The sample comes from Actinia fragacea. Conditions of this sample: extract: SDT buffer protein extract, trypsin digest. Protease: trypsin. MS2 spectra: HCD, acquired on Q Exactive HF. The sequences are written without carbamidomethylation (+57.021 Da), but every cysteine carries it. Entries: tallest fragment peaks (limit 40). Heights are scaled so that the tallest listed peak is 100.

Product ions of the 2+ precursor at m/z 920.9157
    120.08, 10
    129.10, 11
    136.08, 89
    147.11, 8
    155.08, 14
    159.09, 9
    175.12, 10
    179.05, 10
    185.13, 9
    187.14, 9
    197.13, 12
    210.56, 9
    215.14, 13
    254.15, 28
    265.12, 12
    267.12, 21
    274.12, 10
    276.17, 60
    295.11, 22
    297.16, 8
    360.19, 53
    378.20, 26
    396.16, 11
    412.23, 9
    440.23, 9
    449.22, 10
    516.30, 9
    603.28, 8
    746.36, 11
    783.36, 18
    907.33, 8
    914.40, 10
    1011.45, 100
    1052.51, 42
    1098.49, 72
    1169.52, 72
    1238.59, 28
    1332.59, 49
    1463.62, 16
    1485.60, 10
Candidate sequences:
* LTYMYASPMGFTSDTR - 99%
Calculated mass: 1839.8172 Da
Precursor mass error: -0.2 ppm
Bond coverage: 10 of 15
Protein match: Amine oxidase (LOC116308551, A0A6P8J5B0)
Protein positions: 241-256
Observed mass: 1839.817 Da
Specificity: one end was not made by the enzyme
Residues whose order the peaks leave open: L1-T2, G10-D14
Fragment matches:
m/z 120.08: immonium F
m/z 136.08: immonium Y
m/z 175.12: y1
m/z 187.14: a2
m/z 197.13: b2-H2O
m/z 215.14: b2
m/z 265.12: TY internal
m/z 267.12: YM-CO internal
m/z 276.17: y2
m/z 295.11: YM internal
m/z 360.19: b3-H2O
m/z 378.20: b3
m/z 396.16: TYM internal
m/z 783.36: y7
m/z 914.40: y8
m/z 1011.45: y9
m/z 1098.49: y10
m/z 1169.52: y11
m/z 1332.59: y12
m/z 1463.62: y13